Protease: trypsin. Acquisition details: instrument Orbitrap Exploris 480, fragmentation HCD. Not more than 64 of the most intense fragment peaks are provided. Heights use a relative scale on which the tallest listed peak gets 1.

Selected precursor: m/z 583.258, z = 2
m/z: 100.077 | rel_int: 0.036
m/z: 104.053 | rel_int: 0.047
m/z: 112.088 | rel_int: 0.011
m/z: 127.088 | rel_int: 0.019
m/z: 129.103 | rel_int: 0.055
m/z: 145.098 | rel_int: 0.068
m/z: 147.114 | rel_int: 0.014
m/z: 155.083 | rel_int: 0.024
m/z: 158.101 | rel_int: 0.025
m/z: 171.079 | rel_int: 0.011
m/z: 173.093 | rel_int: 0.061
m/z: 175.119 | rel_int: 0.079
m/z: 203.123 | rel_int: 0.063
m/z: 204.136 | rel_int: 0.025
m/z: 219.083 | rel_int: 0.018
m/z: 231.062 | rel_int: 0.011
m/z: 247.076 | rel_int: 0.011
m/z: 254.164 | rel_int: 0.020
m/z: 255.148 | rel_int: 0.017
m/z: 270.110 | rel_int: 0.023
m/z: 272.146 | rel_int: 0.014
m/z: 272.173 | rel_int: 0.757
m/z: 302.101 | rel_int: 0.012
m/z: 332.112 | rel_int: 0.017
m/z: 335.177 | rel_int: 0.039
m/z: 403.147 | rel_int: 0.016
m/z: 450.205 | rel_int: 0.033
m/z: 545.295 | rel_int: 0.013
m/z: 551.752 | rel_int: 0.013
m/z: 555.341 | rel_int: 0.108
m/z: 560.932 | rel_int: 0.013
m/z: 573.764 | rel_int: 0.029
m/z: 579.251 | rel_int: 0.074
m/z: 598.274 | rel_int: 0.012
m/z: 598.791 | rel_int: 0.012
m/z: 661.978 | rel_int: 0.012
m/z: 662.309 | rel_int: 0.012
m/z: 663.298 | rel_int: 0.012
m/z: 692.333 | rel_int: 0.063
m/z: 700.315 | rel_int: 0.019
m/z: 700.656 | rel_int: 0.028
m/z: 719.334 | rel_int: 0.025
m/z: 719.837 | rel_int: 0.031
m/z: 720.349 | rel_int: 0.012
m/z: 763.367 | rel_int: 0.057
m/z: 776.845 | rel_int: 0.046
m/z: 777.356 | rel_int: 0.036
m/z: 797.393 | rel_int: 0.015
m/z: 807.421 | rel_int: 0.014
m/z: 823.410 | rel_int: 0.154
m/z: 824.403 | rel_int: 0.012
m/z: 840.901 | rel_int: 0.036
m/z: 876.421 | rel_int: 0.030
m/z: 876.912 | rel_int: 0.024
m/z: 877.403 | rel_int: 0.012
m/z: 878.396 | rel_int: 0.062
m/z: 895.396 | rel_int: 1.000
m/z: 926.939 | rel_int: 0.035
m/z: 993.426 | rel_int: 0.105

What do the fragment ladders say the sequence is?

The precursor at m/z 583.258 with charge 2+ has a neutral mass of 1164.501 Da.

y ions, from the C-terminus, starting at water plus a proton (19.018):
y1 147.114: +128.096 = K
y2 204.136: +57.022 = G
y3 335.177: +131.041 = M
y4 450.205: +115.028 = D
y5 579.251: +129.046 = E
y6 692.333: +113.082 = L/I
y7 763.367: +71.034 = A
y8 878.396: +115.029 = D
y9 993.426: +115.030 = D
The whole peptide (MH+) lies 172.08 above the last y ion, matching possibly A + T (order not shown)

b ladder as read from the N-terminus, with a proton (1.007) as the base:
b2 173.093: +172.086 = possibly A + T (order not shown)
b4 403.147: +230.054 = possibly D + D

That gives [gap 172.086]DDALEDMGK; these steps do not settle the rest. Each L may be isoleucine.

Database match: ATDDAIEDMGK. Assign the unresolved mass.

172.086 Da is AT, whose residues add up to 172.085.
Peptide mass: 1164.497 Da (calculated).

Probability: 0.99
Marked peaks: y(9)+ (993.426) | y(5)+ (579.251) | a(2)+ (145.098) | y(6)+ (692.333) | y(8)+ (878.396) | b(2)+ (173.093) | y(7)+ (763.367) | y(1)-H2O+ (129.103) | M immonium (104.053) | y(3)+ (335.177) | y(4)+ (450.205) | y(2)+ (204.136) | b(2)-H2O+ (155.083) | b(3)-H2O+ (270.110) | b(4)+ (403.147) | y(1)+ (147.114)